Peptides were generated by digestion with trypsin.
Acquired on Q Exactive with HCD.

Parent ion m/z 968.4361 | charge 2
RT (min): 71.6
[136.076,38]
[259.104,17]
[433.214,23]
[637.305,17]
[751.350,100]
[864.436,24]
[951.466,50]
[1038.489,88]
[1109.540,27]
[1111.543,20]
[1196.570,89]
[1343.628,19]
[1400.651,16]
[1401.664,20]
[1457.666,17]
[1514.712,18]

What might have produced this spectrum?
YGGGSGGGFSASSLGGGFGGGSR
Reliability: near certain, 99%

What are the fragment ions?
136.076 [imm(Y)], 259.104 [int(GGGS)], 433.214 [y5], 637.305 [y7], 751.350 [y9], 864.436 [y10], 951.466 [y11], 1038.489 [y12], 1109.540 [y13], 1196.570 [y14], 1343.628 [y15], 1400.651 [y16], 1401.664 [y16 isotope], 1457.666 [y17], 1514.712 [y18]

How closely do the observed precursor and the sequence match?
From the calculated m/z, 968.4326, an error of +3.6 ppm follows.

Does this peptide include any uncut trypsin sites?
The peptide contains none.

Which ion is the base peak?
The peak at m/z 751.350 is y9: the last 9 residues (GGGFGGGSR), charge 1+.

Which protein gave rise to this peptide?
Keratin, type I cytoskeletal 9 (KRT9, P35527, Homo sapiens), residues 73 to 95.